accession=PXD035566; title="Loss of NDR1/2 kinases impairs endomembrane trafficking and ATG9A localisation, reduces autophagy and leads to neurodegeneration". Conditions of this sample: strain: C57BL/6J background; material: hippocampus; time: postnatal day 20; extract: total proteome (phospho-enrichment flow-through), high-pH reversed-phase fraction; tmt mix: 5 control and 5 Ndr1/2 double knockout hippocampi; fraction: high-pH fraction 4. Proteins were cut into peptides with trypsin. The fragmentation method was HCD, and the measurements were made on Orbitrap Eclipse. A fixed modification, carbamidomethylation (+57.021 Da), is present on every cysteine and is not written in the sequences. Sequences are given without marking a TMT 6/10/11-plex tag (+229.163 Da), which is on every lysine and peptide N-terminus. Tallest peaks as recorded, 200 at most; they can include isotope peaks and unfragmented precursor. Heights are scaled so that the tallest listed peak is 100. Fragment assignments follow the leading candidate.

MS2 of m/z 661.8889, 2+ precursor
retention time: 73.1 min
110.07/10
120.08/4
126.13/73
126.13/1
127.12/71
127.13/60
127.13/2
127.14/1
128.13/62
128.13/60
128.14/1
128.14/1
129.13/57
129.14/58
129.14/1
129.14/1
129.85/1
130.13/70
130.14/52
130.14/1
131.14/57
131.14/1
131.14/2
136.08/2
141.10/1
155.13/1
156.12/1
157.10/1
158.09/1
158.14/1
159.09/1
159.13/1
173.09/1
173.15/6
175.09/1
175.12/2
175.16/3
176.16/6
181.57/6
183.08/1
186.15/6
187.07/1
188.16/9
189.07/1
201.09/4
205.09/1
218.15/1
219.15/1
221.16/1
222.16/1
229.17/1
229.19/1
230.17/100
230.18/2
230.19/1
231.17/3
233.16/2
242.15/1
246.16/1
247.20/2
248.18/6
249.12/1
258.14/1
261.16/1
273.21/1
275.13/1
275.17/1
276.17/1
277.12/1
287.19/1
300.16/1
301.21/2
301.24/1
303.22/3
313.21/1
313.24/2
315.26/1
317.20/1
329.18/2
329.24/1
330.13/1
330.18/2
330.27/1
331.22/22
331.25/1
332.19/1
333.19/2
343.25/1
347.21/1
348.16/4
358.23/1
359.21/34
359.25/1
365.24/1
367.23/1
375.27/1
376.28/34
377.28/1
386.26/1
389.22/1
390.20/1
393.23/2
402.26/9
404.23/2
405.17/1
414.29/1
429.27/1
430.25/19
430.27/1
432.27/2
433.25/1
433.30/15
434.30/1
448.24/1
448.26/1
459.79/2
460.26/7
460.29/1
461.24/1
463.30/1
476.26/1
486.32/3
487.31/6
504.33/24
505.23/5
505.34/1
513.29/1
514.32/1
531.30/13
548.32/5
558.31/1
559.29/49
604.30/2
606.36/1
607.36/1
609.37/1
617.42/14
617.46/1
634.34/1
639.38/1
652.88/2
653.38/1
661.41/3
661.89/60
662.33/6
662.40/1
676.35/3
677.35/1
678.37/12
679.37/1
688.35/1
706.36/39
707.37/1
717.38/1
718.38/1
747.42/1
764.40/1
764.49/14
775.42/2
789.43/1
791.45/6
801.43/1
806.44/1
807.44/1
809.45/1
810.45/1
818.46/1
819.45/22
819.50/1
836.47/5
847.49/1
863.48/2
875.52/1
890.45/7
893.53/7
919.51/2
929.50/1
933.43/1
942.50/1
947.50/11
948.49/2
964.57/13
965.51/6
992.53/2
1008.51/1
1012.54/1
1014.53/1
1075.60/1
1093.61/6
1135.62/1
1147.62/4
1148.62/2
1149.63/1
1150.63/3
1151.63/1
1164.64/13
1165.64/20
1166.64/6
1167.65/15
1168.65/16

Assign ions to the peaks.
230.17: tag ion, 126.13: reporter, 127.12: reporter, 130.13: reporter, 128.13: reporter, 661.89: p(2+), 127.13: reporter, 128.13: reporter, 129.14: reporter, 129.13: reporter, 131.14: reporter, 130.14: reporter, 559.29: b3, 706.36: b4, 376.28: y1, 359.21: b1, 504.33: y2, 331.22: a1, 819.45: b5, 430.25: b2, 764.49: y4, 617.42: y3, 964.57: y6, 531.30: a3, 678.37: a4, 947.50: b6, 402.26: a2, 893.53: y5, 791.45: a5, 487.31: y2-NH3, 201.09: internal AE, 120.08: imm. F, 348.16: internal AEF, 231.17: tag ion isotope, 486.32: y2-H2O, 919.51: a6, 652.88: p-H2O(2+), 233.16: internal FL-CO, 131.14: reporter, 127.13: reporter, 875.52: y5-H2O, 126.13: reporter, 129.14: reporter, 128.14: reporter, 377.28: y1 isotope, 461.24: internal AEFL, 359.25: y1-NH3, 130.14: reporter, 653.38: p-H2O(2+) isotope, 173.09: internal AE-CO, 277.12: internal EF, 390.20: internal EFL, 249.12: internal EF-CO, 707.37: b4 isotope, 131.14: reporter, 688.35: b4-H2O, 128.14: reporter, 389.22: internal FLQ, 242.15: internal LQ, 261.16: internal FL, 129.14: reporter, 662.40: p(2+) isotope, 801.43: b5-H2O, 929.50: b6-H2O, 183.08: internal AE-H2O, 127.14: reporter, 505.34: y2 isotope, 679.37: a4 isotope

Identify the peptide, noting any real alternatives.
EAEFLQK
Certainty: 99%

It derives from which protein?
Phosphatidylinositol 4-phosphate 5-kinase type-1 alpha (Pip5k1a, P70182), residues 185 to 191 (shared; other genes: 2).

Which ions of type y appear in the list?
y1, y2, y3, y4, y5 and y6.